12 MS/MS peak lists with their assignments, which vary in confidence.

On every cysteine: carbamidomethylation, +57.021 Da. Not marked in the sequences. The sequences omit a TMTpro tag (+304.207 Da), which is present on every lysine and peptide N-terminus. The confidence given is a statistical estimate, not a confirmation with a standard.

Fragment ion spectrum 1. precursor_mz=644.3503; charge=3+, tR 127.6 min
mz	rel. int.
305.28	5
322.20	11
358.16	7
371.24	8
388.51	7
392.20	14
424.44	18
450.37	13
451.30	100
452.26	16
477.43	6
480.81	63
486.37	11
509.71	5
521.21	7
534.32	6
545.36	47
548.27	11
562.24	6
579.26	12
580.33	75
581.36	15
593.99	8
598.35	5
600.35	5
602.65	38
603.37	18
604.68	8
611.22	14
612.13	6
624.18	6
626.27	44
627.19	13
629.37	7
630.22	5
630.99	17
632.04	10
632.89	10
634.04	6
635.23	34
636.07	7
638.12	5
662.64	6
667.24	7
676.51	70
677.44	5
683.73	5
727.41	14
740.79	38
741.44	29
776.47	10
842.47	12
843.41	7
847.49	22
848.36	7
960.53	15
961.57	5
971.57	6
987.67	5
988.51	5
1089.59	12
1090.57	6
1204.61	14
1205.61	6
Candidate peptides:
1) N[Deamidated]NLEALEDFEK: tentative
2) NN[Deamidated]LEALEDFEK: tentative
The doubt is over which residue is modified.
Ion assignments (first sequence):
ion	m/z
a1	392.20
b5^2	424.44
y1	451.30
y1 M+1	452.26
b6^2	480.81
y5^2	486.37
b2	534.32
b7^2	545.36
y2	580.33
y2 M+1	581.36
b8-H2O^2	593.99
b8^2	602.65
b3-H2O	629.37
b9^2	676.51
y3	727.41
b10^2	740.79
b4	776.47
y4	842.47
y4 M+1	843.41
b5	847.49
b5 M+1	848.36
b6	960.53
b6 M+1	961.57
y5	971.57
b7	1089.59
b7 M+1	1090.57
b8	1204.61
b8 M+1	1205.61

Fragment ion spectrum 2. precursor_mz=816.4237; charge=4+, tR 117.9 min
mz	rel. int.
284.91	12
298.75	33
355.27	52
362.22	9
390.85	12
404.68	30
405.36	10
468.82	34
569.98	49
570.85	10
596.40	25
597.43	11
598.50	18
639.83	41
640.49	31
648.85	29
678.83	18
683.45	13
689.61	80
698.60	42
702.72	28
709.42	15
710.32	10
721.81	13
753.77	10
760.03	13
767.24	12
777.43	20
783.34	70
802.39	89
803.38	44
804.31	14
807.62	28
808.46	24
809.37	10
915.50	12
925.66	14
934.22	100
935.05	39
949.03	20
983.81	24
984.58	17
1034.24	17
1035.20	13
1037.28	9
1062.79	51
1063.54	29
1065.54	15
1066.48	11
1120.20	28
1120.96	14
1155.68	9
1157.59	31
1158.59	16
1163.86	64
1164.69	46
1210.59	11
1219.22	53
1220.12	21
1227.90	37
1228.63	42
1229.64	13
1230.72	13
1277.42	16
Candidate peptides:
1) GPHLVQSDGTVPFWAHAGNAIPSSDQIR at M+1: good
Ion assignments:
ion	m/z
b3^2	298.75
b4^2	355.27
b1	362.22
b6^2	468.82
b8^2	569.98
b3	596.40
b3 M+1	597.43
b9^2	598.50
b10^2	648.85
b16^3	678.83
y13^2	683.45
b11^2	698.60
b4	709.42
b20^3	783.34
y7	802.39
y7 M+1	803.38
y8	915.50
y17^2	934.22
b15^2	949.03
y18^2	983.81
y19^2	1034.24
y20^2	1062.79
y21^2	1120.20
y11	1157.59
y11 M+1	1158.59
y22^2	1163.86
y12-H2O	1210.59
y23^2	1227.90
y12	1228.63
y12 M+1	1229.64
y24^2	1277.42

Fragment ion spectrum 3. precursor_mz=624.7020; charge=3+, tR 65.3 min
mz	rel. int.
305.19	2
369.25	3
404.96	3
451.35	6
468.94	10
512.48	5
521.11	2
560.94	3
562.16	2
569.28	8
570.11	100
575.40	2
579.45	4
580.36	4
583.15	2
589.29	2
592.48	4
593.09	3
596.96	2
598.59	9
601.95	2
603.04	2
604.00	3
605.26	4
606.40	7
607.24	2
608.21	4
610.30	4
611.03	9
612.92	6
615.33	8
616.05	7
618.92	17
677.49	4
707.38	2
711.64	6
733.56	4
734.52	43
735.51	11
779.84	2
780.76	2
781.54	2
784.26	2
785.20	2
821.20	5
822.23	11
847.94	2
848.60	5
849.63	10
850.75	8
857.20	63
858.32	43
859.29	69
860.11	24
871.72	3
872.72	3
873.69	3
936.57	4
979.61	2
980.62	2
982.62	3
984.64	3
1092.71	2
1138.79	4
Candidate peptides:
1) KAQSN[Deamidated]GPEK: firm
Ion assignments:
ion	m/z
y1	451.35
y6^2 or b3^2	468.94
b4^2	512.48
b5^2	570.11
y2	580.36
b6^2	598.59
precursor-H2O^3	618.92
y3	677.49
b8^2	711.64
y4	734.52
y4 M+1	735.51
y5	849.63
b5	1138.79

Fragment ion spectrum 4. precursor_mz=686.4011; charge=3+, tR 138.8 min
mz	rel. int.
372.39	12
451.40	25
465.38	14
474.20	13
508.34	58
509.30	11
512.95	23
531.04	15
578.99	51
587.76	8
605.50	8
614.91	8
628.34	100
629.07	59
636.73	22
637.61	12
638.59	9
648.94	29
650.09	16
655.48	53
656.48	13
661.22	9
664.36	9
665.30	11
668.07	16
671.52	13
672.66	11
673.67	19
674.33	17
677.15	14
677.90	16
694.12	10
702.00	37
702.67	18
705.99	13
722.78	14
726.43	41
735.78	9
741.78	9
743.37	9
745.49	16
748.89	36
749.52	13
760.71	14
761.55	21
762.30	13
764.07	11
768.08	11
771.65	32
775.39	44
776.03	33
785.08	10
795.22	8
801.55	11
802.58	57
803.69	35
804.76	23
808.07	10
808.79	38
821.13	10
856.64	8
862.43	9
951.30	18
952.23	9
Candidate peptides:
1) FGPHVSLNVFFGK: firm
Ion assignments:
ion	m/z
b4^2	372.39
y1	451.40
b6^2	465.38
y2 or y6^2	508.34
b8^2	578.99
b9^2	628.34
y3	655.48
y3 M+1	656.48
b10^2	702.00
y10^2	726.43
b4	743.37
b11^2 or y11^2	775.39
y4	802.58

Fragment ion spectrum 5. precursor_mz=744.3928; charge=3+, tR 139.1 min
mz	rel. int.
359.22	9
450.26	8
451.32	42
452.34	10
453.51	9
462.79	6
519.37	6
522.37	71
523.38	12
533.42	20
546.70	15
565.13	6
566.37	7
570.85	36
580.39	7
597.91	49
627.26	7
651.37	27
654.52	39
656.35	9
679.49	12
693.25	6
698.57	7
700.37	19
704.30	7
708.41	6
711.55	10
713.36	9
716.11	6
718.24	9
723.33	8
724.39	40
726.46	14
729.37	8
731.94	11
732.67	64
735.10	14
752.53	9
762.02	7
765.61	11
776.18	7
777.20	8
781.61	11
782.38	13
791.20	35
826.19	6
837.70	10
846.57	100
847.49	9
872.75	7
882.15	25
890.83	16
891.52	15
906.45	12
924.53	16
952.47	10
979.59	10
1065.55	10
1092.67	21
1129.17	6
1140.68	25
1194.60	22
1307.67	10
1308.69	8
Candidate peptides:
1) MSGGWELELN[Deamidated]GTEAK: good
Ion assignments:
ion	m/z
y1	451.32
y1 M+1	452.34
y6^2	462.79
y7^2	519.37
y2	522.37
b7^2	533.42
b3	580.39
b8^2	597.91
y3	651.37
b9^2	654.52
y4	752.53
b12^2	791.20
b13-H2O^2	846.57
b14-H2O^2	882.15
b14^2	890.83
y6-H2O	906.45
y6	924.53
b6	952.47
b7	1065.55
b8	1194.60
b9	1307.67
b9 M+1	1308.69

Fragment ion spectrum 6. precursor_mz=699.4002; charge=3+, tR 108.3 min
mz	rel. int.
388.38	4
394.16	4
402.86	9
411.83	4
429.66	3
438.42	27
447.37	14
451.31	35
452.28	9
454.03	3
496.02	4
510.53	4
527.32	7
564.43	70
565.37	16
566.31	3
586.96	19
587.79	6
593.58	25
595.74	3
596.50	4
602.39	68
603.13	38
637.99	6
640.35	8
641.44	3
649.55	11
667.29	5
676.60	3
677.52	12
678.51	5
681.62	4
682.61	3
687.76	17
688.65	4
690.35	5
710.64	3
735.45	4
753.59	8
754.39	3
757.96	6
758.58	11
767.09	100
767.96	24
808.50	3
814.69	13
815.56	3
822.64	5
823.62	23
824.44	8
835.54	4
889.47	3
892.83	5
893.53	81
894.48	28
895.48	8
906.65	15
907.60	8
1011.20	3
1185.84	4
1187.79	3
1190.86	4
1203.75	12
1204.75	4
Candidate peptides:
1) SSNQTAPSLN[Deamidated]NIIK: tentative
2) SSNQTAPSLNN[Deamidated]IIK: speculative
The doubt is over which residue is modified.
Ion assignments (first sequence):
ion	m/z
b6^2	447.37
y1	451.31
y1 M+1	452.28
y2	564.43
b9-H2O^2	586.96
y8-H2O^2	593.58
y8^2	602.39
y9^2	637.99
y3	677.52
y3 M+1	678.51
b12-H2O^2	757.96
b12^2	767.09
b13-H2O^2	814.69
b13^2	823.62
b6	893.53
b6 M+1	894.48
y5	906.65
y5 M+1	907.60
y8	1203.75
y8 M+1	1204.75

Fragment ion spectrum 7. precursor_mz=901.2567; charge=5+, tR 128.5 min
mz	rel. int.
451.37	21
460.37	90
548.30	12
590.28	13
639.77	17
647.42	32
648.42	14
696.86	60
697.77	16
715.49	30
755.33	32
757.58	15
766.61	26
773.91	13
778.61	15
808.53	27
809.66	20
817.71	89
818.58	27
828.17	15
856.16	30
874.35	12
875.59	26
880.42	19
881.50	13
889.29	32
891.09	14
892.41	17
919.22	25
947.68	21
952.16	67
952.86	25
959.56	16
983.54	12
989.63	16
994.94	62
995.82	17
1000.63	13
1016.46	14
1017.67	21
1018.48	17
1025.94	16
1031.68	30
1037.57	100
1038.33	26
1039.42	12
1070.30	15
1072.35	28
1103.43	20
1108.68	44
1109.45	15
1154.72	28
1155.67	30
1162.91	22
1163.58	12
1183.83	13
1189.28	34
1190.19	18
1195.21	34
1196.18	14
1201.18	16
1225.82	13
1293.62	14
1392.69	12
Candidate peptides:
1) GDDYFNYNVQQTSTNPPLPEPGYFTKPPIAAHASR at M+1: tentative
2) GDDYFNYNVQQTSTN[Deamidated]PPLPEPGYFTKPPIAAHASR: speculative
3) GDDYFNYNVQQ[Deamidated]TSTNPPLPEPGYFTKPPIAAHASR: speculative
4) GDDYFNYNVQ[Deamidated]QTSTNPPLPEPGYFTKPPIAAHASR: speculative
Ion assignments (first sequence):
ion	m/z
y9^2	460.37
b8^2	647.42
y17^3	715.49
b4	755.33
y20^3	817.71
y22^3	889.29
y24^3	952.16
y25^3	994.94
b6	1016.46
y26^3	1037.57
y17^2	1072.35
y28^3	1108.68
y29^3	1162.91
y20^2	1225.82
b8	1293.62
b9	1392.69

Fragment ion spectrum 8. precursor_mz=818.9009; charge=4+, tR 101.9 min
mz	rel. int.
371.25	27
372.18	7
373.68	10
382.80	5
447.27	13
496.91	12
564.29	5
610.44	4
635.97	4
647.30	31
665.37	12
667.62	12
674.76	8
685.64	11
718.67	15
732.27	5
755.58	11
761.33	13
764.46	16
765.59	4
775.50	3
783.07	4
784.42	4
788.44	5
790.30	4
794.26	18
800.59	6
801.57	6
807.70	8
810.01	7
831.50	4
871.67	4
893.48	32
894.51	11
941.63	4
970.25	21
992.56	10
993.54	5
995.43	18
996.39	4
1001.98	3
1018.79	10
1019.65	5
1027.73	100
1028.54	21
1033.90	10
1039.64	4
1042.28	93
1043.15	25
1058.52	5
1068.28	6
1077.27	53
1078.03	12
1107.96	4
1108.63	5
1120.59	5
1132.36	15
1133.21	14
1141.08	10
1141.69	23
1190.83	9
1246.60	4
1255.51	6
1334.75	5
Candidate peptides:
1) SGDTVEVQVN[Deamidated]GNLVREPDHMELEEDR: good
Ion assignments:
ion	m/z
b6^2	447.27
b7^2	496.91
b3	564.29
y10^2	635.97
y16^3 or b4-H2O	647.30
b4	665.37
y17^3	685.64
y18^3	718.67
y19^3	761.33
b5	764.46
b5 M+1	765.59
y6	790.30
y20^3	794.26
b13^2	810.01
b6	893.48
b6 M+1	894.51
y15^2	941.63
y16^2	970.25
b7	992.56
b7 M+1	993.54
b24^3	995.43
b16^2	1001.98
y17^2	1027.73
b25^3	1033.90
y8	1058.52
y18^2	1077.27
b8	1120.59
y19^2	1141.08
y20^2	1190.83
b10	1334.75

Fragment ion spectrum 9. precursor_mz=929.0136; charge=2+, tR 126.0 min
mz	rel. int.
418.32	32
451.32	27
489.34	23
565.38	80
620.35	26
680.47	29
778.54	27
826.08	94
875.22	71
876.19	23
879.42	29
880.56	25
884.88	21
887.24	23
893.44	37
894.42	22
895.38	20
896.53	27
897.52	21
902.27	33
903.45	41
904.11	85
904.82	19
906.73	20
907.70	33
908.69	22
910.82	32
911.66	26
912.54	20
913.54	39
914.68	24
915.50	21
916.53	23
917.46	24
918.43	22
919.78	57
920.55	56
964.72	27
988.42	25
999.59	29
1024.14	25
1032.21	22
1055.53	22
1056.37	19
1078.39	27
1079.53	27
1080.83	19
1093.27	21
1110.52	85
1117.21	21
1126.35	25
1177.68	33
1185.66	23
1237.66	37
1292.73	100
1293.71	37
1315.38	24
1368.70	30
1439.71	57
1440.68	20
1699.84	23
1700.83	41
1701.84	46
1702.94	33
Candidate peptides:
1) IAMGTWNVN[Deamidated]GGK: firm
Ion assignments:
ion	m/z
b1	418.32
y1	451.32
b2	489.34
y3	565.38
b3	620.35
y4	680.47
b5	778.54
y6	893.44
y6 M+1	894.42
precursor-H2O^2	919.78
b8	1177.68
y9	1237.66
b9	1292.73
b9 M+1	1293.71
y10	1368.70
y11	1439.71
y11 M+1	1440.68

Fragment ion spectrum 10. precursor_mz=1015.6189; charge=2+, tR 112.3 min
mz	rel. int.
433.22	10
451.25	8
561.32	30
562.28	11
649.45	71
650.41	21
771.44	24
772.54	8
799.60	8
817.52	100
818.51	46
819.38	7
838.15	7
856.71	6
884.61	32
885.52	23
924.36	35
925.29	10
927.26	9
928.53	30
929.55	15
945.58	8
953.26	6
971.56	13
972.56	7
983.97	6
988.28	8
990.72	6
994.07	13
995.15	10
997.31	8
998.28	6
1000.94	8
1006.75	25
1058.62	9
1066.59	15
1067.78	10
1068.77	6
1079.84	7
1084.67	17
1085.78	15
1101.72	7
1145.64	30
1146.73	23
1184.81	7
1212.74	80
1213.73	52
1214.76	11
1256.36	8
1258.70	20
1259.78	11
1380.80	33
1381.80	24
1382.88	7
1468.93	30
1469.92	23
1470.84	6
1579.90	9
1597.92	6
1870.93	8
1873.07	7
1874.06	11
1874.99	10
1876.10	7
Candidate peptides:
1) QQPIISLQPAPTK at M+1: firm
Ion assignments:
ion	m/z
b1	433.22
y1	451.25
b2	561.32
b2 M+1	562.28
y3	649.45
y3 M+1	650.41
b4	771.44
b4 M+1	772.54
y5	817.52
y5 M+1	818.51
b5	884.61
b5 M+1	885.52
y6-NH3	928.53
y6-NH3 M+1	929.55
y6	945.58
b6	971.56
b6 M+1	972.56
y7	1058.62
b7-H2O	1066.59
b7-H2O M+1	1067.78
b7	1084.67
b7 M+1	1085.78
y8	1145.64
y8 M+1	1146.73
a8	1184.81
b8	1212.74
b8 M+1	1213.73
y9	1258.70
y9 M+1	1259.78
b10	1380.80
b10 M+1	1381.80
y11	1468.93
y11 M+1	1469.92
y12-NH3	1579.90

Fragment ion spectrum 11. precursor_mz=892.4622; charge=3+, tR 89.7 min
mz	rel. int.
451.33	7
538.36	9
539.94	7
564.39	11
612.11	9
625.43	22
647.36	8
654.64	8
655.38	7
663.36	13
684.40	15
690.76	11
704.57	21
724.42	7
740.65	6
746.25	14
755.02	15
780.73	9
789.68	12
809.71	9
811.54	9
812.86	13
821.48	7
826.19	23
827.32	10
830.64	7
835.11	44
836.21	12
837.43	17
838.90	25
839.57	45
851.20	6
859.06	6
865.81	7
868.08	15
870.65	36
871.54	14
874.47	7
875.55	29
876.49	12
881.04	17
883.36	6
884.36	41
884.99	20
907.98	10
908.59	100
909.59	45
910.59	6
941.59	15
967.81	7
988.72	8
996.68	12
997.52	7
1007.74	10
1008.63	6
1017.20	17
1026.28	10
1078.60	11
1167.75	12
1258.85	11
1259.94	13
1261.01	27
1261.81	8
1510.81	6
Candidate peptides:
1) TYDSGIHSGANTCVPSVSSK: firm
Ion assignments:
ion	m/z
y1	451.33
y2	538.36
b7^2	539.94
b9^2	612.11
y3	625.43
b10^2	647.36
b3	684.40
b11^2	704.57
y4	724.42
b12^2	755.02
y5	811.54
b13^2	835.11
y14-H2O^2	859.06
y14^2	868.08
b14-H2O^2	875.55
b14^2	884.36
y6	908.59
y6 M+1	909.59
b6	941.59
y17^2	996.68
y7	1007.74
y7 M+1	1008.63
b17-H2O^2	1017.20
b17^2	1026.28
b7	1078.60
y8	1167.75
y12	1510.81

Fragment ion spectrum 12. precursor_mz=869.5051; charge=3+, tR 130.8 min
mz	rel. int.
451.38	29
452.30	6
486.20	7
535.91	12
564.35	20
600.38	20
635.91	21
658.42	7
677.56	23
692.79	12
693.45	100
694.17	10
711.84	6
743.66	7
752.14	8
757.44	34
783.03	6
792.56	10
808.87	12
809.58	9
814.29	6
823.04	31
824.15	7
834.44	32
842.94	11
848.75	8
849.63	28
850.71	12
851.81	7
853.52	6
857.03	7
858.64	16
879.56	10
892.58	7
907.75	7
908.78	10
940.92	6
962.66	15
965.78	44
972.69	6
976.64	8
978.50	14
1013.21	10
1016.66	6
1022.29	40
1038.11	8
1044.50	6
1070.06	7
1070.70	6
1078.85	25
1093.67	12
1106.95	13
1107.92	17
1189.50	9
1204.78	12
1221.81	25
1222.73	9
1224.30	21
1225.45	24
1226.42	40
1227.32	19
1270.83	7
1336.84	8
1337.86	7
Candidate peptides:
1) KAYVEAN[Deamidated]QMLGDLIK: fair
2) KAYVEANQ[Deamidated]MLGDLIK: speculative
The doubt is over which residue is modified.
Ion assignments (first sequence):
ion	m/z
y1	451.38
y1 M+1	452.30
b4^2	535.91
y2	564.35
b5^2	600.38
b6^2	635.91
y3	677.56
b7^2	693.45
b8^2	757.44
y4	792.56
y12-H2O^2	809.58
b9^2	823.04
y5	849.63
y5 M+1	850.71
b10^2	879.56
y6	962.66
b12^2	965.78
b13-H2O^2	1013.21
b13^2	1022.29
b4	1070.70
b14^2	1078.85
y7	1093.67
y8-NH3	1204.78
y8	1221.81
y8 M+1	1222.73
b6	1270.83
y9	1336.84
y9 M+1	1337.86

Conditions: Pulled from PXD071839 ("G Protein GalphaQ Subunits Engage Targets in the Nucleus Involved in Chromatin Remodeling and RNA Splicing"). Material from Homo sapiens was analysed. Sample conditions: strain: HEK293A; material: cells; extract: streptavidin pulldown of biotinylated proteins; multiplexed conditions: Galphaq(Q209L)-TurboID, Galphaq(wild type)-TurboID, TurboID-CaaX control. Protease for the digest: trypsin. Instrument = Orbitrap Fusion; fragmentation = CID. Expect fragment mass errors of up to 0.5 m/z.